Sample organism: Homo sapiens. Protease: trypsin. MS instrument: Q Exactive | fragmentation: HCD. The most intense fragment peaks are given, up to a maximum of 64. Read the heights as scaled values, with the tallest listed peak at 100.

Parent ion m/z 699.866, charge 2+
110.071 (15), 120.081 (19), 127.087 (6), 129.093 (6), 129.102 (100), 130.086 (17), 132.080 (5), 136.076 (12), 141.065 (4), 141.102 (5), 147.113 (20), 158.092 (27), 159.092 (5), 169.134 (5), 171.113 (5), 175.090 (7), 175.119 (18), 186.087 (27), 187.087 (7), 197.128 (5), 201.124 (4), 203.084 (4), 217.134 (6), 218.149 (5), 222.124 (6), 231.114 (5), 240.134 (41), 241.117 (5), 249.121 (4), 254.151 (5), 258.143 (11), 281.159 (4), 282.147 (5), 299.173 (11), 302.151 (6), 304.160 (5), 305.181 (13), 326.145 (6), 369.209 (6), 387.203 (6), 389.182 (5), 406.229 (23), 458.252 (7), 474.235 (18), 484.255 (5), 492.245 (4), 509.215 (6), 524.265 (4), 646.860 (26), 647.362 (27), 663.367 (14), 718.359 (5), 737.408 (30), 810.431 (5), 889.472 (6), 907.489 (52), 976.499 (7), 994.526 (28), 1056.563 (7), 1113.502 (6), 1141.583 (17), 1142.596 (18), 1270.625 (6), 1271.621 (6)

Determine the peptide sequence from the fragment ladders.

Precursor at m/z 699.866 and 2+, hence neutral mass 1397.717 Da.

y series, read from the C-terminus, beginning at water plus a proton (19.018):
y1 147.113: +128.095 = K
y2 218.149: +71.036 = A
y3 305.181: +87.032 = S
y4 406.229: +101.048 = T
y? 663.367: +257.138 = a gap consistent with E + K, or R + T
y? 810.431: +147.064 = F
y? 907.489: +97.058 = P
y? 994.526: +87.037 = S
y? 1141.583: +147.057 = F
y? 1270.625: +129.042 = E
Remainder from the last y ion to MH+: 128.10 = K

Stepping through the b ions from the N-terminus, beginning from a proton (1.007):
b2 258.143: +257.136 = a gap consistent with A + W, or E + K, or R + T
b4 492.245: +234.102 = a gap consistent with A + Y, or F + S, or H + P

From these steps alone: KEFSPF(257.138 Da)TSAK.

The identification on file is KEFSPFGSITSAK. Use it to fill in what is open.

GSI accounts for the 257.138 gap (calc. 257.138).
Total: 1397.719 Da calculated, 1397.717 Da from the precursor.

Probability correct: 99%
Peak labels:
imm F: 120.08
y1-H2O: 129.10
y1-NH3: 130.09
y1: 147.11
y2-NH3: 201.12
y2: 218.15
b2-H2O: 240.13
b2-NH3: 241.12
b2: 258.14
int(PFG): 302.15
y3: 305.18
b3-H2O: 387.20
int(SPFG): 389.18
y4: 406.23
b4-H2O: 474.24
b4: 492.25
y7: 663.37
b6-H2O: 718.36
y8: 810.43
y9-H2O: 889.47
y9: 907.49
y10-H2O: 976.50
y10: 994.53
y11: 1141.58
y12: 1270.63
y12 13C: 1271.62